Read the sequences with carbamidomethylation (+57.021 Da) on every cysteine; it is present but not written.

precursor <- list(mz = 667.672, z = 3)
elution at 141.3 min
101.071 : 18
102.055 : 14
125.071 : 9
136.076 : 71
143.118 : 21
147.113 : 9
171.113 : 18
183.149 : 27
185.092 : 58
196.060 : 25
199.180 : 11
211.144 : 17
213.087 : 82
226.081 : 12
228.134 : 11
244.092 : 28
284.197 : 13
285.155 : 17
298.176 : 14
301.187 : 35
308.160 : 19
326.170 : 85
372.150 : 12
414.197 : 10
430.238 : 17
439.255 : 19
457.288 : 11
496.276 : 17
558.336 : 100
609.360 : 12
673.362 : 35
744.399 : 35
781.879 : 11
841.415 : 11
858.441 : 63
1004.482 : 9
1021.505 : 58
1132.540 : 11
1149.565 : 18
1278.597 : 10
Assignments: 147.113 (y(1) +K); 301.187 (y(3) +PG); 457.288 (y(4) +R); 558.336 (y(5) +T); 673.362 (y(6) +D); 744.399 (y(7) +A); 858.441 (y(8) +N); 1021.505 (y(9) +Y); 1149.565 (y(10) +Q); 1278.597 (y(11) +E); 781.879 (y(14)++ +GLN); 213.087 (b(2) +DP); 326.170 (b(3) +I); 439.255 (b(4) +L); 496.276 (b(5) +G); 609.360 (b(6) +L); 841.415 (y(8)-NH3); 1004.482 (y(9)-NH3); 1132.540 (y(10)-NH3); 308.160 (b(3)-H2O); 185.092 (a(2)); 298.176 (a(3)); 143.118 (internal-LG-CO); 171.113 (internal-LG); 183.149 (internal-PI-CO); 211.144 (internal-PI); 226.081 (internal-NE-H2O); 228.134 (internal-LN); 244.092 (internal-NE); 284.197 (internal-ILG); 285.155 (internal-GLN); 372.150 (internal-NEQ); 414.197 (internal-GLNE); 101.071 (imm. Q); 102.055 (imm. E); 136.076 (imm. Y)
Peptide call: DPILGLNEQYNADTRPGK
Match probability: 99%
Modifications: none
Calculated monoisotopic mass: 1999.9963 Da
Share of listed intensity explained: 94%
Bonds covered: 15 of 17
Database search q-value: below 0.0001
Precursor neutral mass: 1999.994 Da

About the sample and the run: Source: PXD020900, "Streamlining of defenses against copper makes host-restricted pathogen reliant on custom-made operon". Species: Bordetella bronchiseptica. Proteolysis: trypsin. The instrument was Q Exactive.